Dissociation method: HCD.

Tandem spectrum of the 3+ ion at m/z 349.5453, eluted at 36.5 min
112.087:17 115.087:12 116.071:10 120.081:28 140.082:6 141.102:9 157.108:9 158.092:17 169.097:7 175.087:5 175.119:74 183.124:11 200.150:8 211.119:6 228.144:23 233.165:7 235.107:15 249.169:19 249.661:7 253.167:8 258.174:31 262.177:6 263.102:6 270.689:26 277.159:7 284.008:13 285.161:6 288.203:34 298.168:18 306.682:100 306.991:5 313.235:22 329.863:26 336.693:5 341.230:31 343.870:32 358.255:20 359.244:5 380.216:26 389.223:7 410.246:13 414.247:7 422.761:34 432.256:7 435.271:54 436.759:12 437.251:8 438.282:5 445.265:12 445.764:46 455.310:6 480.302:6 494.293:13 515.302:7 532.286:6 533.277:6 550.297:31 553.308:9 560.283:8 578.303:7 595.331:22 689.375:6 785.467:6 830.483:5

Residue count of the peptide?
Residue count: 8.

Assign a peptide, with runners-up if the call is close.
1. RALRDFLR (prob. 0.99)

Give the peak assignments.
mz,ion
112.087,imm R-NH3
120.081,imm F
157.108,y1-H2O
158.092,y1-NH3
175.119,y1
200.150,a2
211.119,b2-NH3
228.144,b2
235.107,internal DF-CO
249.169,b4²⁺
263.102,internal DF
288.203,y2
298.168,b5-NH3²⁺
306.682,b5²⁺
313.235,a3
341.230,b3
343.870,precursor-NH3³⁺
380.216,b6²⁺
410.246,y6²⁺
435.271,y3
436.759,b7²⁺
437.251,y7-NH3²⁺
445.764,y7²⁺
480.302,b4-NH3
532.286,y4-H2O
533.277,y4-NH3
550.297,y4
595.331,b5-NH3
689.375,y5-NH3

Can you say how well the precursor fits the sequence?
Error in ppm: -0.4 (calculated m/z 349.5454).

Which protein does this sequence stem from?
Carbonyl reductase [NADPH] 1 (CBR1, P16152), residues 71 to 78 (shared; other genes: 1).

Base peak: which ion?
m/z 306.682: b5²⁺, the first 5 residues (RALRD), charge 2+.